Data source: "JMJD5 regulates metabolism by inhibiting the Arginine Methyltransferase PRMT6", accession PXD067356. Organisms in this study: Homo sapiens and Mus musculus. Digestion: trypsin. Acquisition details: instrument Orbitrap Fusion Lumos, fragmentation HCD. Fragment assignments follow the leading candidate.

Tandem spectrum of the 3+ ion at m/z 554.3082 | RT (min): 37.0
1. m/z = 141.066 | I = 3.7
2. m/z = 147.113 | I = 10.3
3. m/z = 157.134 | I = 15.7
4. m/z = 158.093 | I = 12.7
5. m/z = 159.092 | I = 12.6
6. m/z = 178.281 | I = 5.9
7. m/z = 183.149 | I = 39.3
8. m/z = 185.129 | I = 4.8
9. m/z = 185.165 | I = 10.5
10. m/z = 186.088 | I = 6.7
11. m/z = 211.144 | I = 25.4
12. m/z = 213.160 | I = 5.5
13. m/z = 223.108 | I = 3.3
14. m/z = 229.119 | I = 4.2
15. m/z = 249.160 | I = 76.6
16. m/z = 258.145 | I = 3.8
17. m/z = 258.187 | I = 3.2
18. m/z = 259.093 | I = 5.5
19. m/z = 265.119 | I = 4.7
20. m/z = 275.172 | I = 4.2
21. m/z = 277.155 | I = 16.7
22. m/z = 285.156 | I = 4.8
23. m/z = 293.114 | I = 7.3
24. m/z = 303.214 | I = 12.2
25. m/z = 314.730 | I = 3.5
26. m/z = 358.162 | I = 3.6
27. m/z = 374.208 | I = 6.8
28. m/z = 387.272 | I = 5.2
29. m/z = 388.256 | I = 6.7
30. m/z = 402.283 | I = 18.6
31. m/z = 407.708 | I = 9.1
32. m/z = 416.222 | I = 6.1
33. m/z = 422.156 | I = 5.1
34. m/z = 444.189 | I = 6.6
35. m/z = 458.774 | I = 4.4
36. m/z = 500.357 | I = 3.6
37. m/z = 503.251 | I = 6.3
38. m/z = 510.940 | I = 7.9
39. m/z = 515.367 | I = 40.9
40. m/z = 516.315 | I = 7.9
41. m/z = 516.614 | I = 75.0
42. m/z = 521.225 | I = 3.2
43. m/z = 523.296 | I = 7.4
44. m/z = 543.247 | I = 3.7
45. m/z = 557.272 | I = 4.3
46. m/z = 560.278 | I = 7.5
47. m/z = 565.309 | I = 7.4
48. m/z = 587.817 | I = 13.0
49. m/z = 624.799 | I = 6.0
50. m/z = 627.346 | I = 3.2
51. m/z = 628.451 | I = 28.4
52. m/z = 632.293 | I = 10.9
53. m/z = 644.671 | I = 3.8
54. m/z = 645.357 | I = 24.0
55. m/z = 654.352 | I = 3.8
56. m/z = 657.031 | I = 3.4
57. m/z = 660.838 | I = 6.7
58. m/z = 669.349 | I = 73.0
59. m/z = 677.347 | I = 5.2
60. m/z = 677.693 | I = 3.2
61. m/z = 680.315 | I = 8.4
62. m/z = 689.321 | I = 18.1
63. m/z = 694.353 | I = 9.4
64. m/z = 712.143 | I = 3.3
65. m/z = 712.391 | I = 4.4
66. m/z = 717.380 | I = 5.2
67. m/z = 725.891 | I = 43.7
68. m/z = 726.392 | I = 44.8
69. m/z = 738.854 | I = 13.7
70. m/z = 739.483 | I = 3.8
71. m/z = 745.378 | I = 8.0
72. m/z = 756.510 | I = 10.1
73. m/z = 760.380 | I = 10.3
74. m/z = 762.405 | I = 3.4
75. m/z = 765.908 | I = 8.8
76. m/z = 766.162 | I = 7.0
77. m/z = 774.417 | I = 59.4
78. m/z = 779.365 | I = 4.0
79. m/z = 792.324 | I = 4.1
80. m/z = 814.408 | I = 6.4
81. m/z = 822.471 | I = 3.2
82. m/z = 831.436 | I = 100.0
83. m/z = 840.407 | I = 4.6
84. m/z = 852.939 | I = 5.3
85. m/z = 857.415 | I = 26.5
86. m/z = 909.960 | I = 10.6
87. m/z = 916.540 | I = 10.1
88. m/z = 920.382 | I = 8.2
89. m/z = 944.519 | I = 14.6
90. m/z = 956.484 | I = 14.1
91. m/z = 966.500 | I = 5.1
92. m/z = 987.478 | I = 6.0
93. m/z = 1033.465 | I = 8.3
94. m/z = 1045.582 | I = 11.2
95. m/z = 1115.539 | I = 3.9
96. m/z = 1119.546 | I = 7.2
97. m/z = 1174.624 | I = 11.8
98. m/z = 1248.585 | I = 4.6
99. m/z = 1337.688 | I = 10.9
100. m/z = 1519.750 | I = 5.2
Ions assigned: 147.11 -> y1 +K | 303.21 -> y2 +R | 402.28 -> y3 +V | 515.37 -> y4 +L | 258.19 -> y4(2+) | 628.45 -> y5 +L | 314.73 -> y5(2+) | 756.51 -> y6 +Q | 916.54 -> y7 +C[+57.0215] | 458.77 -> y7(2+) | 1045.58 -> y8 +E | 523.30 -> y8(2+) | 1174.62 -> y9 +E | 587.82 -> y9(2+) | 1337.69 -> y10 +Y | 669.35 -> y10(2+) | 725.89 -> y11(2+) +L | 774.42 -> y12(2+) +P | 516.61 -> y12(3+) | 211.14 -> b2 +IP | 745.38 -> b6 | 1033.47 -> b8 +C[+57.0215]Q | 739.48 -> y6-NH3 | 660.84 -> y10-NH3(2+) | 717.38 -> y11-NH3(2+) | 765.91 -> y12-NH3(2+) | 183.15 -> a2 | 374.21 -> internal PLY | 422.16 -> internal YEE | 503.25 -> internal PLYE | 632.29 -> internal PLYEE | 792.32 -> internal PLYEEC[+57.0215] | 726.39 -> y11(2+)+i
Peptide: IPLYEEC[+57.0215]QLLVRK
Estimated probability: 0.99
Other candidates: none
Modifications: carbamidomethylation on C7
Molecular formula: C75H125N19O21S
Precursor error: +0.6 ppm
Cleavages seen: 12 of 12
Organism: Homo sapiens
Probably co-isolated: YLWEQLQK/2 at m/z 554.29, with 275.17 -> y2 | 277.16 -> b2 | 388.26 -> y3 | 516.32 -> y4 | 645.36 -> y5 | 831.44 -> y6 | 944.52 -> y7